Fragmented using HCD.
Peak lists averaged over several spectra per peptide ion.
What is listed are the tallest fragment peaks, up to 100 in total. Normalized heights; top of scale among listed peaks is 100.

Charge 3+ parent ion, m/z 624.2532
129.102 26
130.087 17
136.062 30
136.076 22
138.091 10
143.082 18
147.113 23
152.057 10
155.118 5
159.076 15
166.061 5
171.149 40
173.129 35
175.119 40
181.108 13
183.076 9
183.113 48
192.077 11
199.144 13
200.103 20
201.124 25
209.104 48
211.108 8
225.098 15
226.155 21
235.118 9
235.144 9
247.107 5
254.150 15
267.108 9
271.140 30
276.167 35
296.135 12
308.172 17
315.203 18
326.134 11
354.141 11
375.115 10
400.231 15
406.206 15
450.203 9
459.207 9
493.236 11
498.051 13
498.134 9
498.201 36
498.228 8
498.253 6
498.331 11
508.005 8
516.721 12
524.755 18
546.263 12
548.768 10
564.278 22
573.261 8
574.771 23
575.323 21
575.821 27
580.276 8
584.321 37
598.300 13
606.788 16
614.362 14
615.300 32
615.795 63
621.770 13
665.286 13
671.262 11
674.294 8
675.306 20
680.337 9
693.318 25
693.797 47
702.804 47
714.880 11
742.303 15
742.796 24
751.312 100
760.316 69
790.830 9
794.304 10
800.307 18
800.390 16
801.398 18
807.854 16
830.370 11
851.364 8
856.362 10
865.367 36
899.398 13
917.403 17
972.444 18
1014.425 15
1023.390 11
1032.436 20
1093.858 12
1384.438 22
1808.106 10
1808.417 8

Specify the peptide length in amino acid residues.
18 amino acid residues.

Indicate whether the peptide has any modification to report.
Yes, modified as follows: phosphorylation on S6.

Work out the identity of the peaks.
159.076: b2 | 175.119: y1 | 254.150: b3-H2O | 354.141: internal SHE | 406.206: y4 | 450.203: y9-H2O^2 | 459.207: y9^2 | 493.236: y5 | 516.721: y10^2 | 546.263: y6-H2O | 564.278: y6 | 573.261: y11^2 | 621.770: y12-H2O^2 | 665.286: y13-H3PO4^2 | 675.306: y7-H2O | 693.318: y7 | 693.797: y14-H3PO4^2 | 742.796: y14^2 | 751.312: y15-H3PO4^2 | 800.307: y15^2 | 807.854: y16-H3PO4^2 | 830.370: y8 | 851.364: y17-H3PO4^2 | 856.362: b9-H3PO4 | 899.398: y9-H2O | 917.403: y9 | 1014.425: y10-H2O | 1032.436: y10

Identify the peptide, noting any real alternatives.
ASIDGS(+79.97)DLDSHEASSGSR (99%)

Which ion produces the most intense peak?
At m/z 751.312: y15-H3PO4^2, corresponding to the last 15 residues (DGSDLDSHEASSGSR), charge 2+ after loss of phosphoric acid.

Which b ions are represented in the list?
b2.

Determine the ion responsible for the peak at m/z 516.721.
m/z 516.721: y10^2, the last 10 residues (DSHEASSGSR), charge 2+.

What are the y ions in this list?
y1, y4, y5, y6, y7, y8, y9, y10, y11, y14 and y15.